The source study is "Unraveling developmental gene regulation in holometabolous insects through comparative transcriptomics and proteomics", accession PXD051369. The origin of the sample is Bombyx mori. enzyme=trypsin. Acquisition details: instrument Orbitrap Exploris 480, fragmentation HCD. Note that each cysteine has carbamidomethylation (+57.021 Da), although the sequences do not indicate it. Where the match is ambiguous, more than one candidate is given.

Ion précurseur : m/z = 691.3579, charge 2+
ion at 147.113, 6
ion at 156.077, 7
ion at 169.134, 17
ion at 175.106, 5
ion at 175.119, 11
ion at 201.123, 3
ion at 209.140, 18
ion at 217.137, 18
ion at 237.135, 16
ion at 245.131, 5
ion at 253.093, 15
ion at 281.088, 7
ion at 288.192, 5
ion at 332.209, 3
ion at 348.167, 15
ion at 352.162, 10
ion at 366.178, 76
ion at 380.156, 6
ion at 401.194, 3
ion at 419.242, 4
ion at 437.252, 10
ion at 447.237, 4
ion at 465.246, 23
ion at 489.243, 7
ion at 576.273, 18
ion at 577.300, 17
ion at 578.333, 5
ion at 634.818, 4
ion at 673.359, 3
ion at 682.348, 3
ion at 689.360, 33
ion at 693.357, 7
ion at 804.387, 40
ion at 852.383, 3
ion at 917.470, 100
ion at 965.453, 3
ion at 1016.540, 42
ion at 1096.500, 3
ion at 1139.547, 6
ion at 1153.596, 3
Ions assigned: y1 +R = 175.119, y4 +GQE = 489.243, y5 +S = 576.273, y6 +I = 689.360, y7 +D = 804.387, y8 +L = 917.470, y9 +V = 1016.540, y10 +H = 1153.596, y10^2+ = 577.300, y11^2+ +D = 634.818, b3 +IDH = 366.178, b4 +V = 465.246, b5 +L = 578.333, b6 +D = 693.357, b8^2+ +IS = 447.237, b3-18 = 348.167, a2 = 201.123, a4 = 437.252, precursor-18^2+ = 682.348, internal-HV-28 = 209.140, internal-HV = 237.135, internal-DH = 253.093, internal-DHV = 352.162
Proposed sequence: IDHVLDISGQER
Confidence: confident, 99%
Chemical formula: C58H96N18O21 | Theoretical neutral mass: 1380.6997 Da | Cleavages seen: 9 of 11 | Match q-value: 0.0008 | Source protein: Egg-specific protein (693022, Q17219) | Position in protein: 310-321 | Neutral mass: 1380.701 Da | Order taken from the database: G9-E11